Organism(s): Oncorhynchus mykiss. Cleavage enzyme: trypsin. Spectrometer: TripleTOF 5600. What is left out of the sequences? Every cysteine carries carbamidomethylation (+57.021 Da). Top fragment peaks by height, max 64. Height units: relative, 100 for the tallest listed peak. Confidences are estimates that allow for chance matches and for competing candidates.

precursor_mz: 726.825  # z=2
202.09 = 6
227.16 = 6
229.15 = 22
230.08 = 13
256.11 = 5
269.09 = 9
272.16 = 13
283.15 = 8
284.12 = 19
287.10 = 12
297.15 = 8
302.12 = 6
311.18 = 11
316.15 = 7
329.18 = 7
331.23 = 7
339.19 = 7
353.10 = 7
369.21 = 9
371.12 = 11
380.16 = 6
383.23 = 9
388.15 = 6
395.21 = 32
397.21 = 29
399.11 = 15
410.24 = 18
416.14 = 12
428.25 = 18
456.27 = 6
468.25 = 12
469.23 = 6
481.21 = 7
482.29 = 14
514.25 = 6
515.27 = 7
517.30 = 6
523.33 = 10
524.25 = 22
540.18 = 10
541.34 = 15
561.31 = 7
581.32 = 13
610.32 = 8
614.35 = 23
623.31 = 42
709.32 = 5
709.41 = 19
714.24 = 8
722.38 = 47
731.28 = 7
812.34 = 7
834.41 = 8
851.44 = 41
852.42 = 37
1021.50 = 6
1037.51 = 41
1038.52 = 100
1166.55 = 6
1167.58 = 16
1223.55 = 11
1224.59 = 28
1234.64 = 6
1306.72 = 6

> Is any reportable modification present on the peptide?
No.

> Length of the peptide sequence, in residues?
12 residues in total.

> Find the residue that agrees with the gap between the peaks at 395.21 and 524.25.
For a gap of 129.04, the match is glutamate (E), with residue mass 129.04.

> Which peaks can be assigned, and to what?
y3 395.21; y4 524.25; y5 623.31; y6 722.38; y7 851.44; y8 1037.51; y9 1166.55; y10 1223.55; b2 230.08; b3 287.10; b4 416.14; b6 731.28; y7-NH3 834.41; b3-H2O 269.09; b4-NH3 399.11; b6-NH3 714.24; a2 202.09

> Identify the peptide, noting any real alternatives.
DNGEWEVVEGYR
Assignment confidence: secure

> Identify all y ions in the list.
y3, y4, y5, y6, y7, y8, y9 and y10.